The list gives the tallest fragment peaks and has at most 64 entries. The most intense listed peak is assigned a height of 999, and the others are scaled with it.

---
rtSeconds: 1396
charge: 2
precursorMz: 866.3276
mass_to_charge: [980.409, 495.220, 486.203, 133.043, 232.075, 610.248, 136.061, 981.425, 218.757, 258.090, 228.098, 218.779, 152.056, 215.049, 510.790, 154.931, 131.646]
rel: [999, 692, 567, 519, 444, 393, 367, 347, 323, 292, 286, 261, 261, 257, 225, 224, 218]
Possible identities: {"AC(cam)SDGTC(cam)PC(cam)LDTSC(cam)K": "probable, 90%"}
Mods: carbamidomethylation on C2, carbamidomethylation on C7, carbamidomethylation on C9 and carbamidomethylation on C14
Chemical formula: C64H106N20O28S4
Theoretical neutral mass: 1730.6368 Da
Error: +2.2 ppm
Backbone bonds with an ion: 4 of 14
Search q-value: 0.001
Taxon: Planoprotostelium fungivorum
Residues the ladder does not order: A1-C2, S3-C7, P8-L10, T12-K15
Fragment matches:
- 133.043: imm(C(cam))
- 232.075: b(2)
- 486.203: internal-PC(cam)LD
- 495.220: y(4)
- 610.248: y(5)
- 980.409: y(8)

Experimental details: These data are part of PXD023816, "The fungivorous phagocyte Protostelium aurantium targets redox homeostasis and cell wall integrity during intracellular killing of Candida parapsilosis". Species listed for the study: Lodderomyces parapsilosis and Planoprotostelium fungivorum. Sample details: material: amoeba trophozoite cytoplasmic granules; medium: 2 mM phosphate buffer with Candida parapsilosis as food; extract: 2% acetic acid extract of membrane pellet, 10 kDa concentrated. Proteins were subjected to digestion with trypsin. MS/MS acquired on Q Exactive HF.